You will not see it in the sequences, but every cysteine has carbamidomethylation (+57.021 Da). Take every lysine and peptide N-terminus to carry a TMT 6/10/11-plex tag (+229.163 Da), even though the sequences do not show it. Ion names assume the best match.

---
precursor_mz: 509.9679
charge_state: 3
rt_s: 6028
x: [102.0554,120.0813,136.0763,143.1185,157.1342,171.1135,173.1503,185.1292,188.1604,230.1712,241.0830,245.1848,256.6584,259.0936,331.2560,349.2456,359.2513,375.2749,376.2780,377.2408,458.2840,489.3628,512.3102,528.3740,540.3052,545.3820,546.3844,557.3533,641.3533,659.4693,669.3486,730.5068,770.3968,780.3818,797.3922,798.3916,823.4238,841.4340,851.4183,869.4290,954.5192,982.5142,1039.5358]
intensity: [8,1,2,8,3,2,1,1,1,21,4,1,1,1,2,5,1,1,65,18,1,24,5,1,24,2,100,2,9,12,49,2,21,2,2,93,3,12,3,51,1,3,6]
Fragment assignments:
mz,ion
376.2780,y1
489.3628,y2
245.1848,y2²⁺
546.3844,y3
659.4693,y4
730.5068,y5
377.2408,b1
540.3052,b2
669.3486,b3
798.3916,b4
869.4290,b5
982.5142,b6
1039.5358,b7
359.2513,y1-NH3
528.3740,y3-H2O
780.3818,b4-H2O
851.4183,b5-H2O
349.2456,a1
512.3102,a2
641.3533,a3
770.3968,a4
841.4340,a5
954.5192,a6
143.1185,int(LG-CO)
157.1342,int(AL-CO)
171.1135,int(LG)
185.1292,int(AL)
241.0830,int(EE-H2O)
259.0936,int(EE)
102.0554,imm. E
120.0813,imm. F
136.0763,imm. Y
230.1712,cleaved tag
Proposed sequence: FYEEALGLK (confidence 0.99)
Molecular formula: C67[13C]8H116N12[15N]2O19
Calculated mass: 1526.8750 Da
Explained intensity: 97%
Bonds covered: 8 of 8
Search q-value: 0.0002
Protein match: Glyoxalase/bleomycin resistance protein/dioxygenase (Dhaf_4885, B8G0E3)
Protein positions: 23-31
Observed mass: 1526.882 Da
Order taken from the database: none

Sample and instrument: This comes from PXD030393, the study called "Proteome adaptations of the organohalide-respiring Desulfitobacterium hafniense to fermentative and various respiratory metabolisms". The biological material was derived from Desulfitobacterium hafniense DCB-2. Conditions of this sample: strain: DCB-2; material: cells; extract: OFF-Gel peptide fraction; fraction: 02. Digested with trypsin. Measured on Orbitrap Fusion Lumos (HCD).